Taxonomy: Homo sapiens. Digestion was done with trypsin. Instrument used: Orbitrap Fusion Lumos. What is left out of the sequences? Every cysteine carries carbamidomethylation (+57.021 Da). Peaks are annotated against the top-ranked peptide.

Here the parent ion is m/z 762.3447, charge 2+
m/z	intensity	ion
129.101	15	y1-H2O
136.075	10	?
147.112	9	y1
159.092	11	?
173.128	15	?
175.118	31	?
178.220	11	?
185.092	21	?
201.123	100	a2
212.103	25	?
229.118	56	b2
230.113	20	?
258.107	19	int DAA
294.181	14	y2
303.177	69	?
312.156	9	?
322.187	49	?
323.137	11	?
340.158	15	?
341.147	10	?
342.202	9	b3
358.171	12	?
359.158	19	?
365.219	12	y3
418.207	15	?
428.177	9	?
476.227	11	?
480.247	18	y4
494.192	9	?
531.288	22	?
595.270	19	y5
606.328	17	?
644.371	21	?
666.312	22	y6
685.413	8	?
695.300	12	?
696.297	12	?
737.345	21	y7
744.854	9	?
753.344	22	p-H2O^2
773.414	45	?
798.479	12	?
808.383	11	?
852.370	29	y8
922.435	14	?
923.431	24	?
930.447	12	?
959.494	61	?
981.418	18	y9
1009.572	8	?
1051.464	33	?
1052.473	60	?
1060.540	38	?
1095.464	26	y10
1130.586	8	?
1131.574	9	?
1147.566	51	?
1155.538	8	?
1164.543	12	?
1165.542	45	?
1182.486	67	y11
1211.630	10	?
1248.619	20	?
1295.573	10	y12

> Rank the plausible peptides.
DLLSNEDAADDAFK (99%)
Probable second peptide in the scan: SSTTSTWELLDQR (2+), giving y1 at 175.12, y2 at 303.18, y3 at 418.21, y4 at 531.29, y5 at 644.37, y6 at 773.41, y7 at 959.49, y8 at 1060.54, y9 at 1147.57, y10 at 1248.62